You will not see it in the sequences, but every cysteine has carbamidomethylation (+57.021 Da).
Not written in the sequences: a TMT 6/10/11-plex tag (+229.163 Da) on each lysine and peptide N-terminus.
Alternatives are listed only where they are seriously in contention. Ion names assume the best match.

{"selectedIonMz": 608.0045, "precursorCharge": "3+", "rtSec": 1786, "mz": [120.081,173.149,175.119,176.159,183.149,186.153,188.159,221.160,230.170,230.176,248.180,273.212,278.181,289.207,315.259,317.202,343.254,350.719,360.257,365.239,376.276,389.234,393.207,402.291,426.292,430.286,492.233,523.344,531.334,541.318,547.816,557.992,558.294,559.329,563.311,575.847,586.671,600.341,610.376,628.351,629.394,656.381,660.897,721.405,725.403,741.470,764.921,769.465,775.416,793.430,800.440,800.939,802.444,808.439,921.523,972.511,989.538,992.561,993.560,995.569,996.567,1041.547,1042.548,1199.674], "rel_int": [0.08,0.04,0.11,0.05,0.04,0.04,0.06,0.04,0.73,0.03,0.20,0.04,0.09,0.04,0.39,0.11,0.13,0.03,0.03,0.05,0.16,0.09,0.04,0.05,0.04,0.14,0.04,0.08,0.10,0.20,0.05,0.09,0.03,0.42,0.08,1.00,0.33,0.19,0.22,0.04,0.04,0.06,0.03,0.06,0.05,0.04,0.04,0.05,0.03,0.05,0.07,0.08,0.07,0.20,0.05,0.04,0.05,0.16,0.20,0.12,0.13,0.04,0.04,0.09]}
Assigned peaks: 175.119 y1 +R; 389.234 y4²⁺ +MNK; 317.202 b1 +S; 430.286 b2 +L; 559.329 b3 +E; 656.381 b4 +P; 769.465 b5 +L; 629.394 y3-NH3; 989.538 y6-CH4SO; 1199.674 y8-CH4SO; 541.318 b3-H2O; 289.207 a1; 402.291 a2; 531.334 a3; 741.470 a5; 586.671 parent-CH4SO³⁺; 230.170 tag ion
Top hit: SLEPLM[Oxidation]EMNKR, probability 0.85; or SLEPLMEM[Oxidation]NKR, probability 0.10
The peaks do not settle the modification site.
Calculated monoisotopic mass: 1820.9894 Da | Explained intensity: 35% | Backbone bonds with an ion: 7 of 10 | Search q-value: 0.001 | Protein: Disks large homolog 2 (Dlg2, Q63622) | Neutral mass: 1820.992 Da | Residues whose order the peaks leave open: M6-E7, M8-K10

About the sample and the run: Sample source (organism): Rattus norvegicus. The protease used was trypsin. Fragmentation was carried out by HCD, with Orbitrap Fusion as the instrument.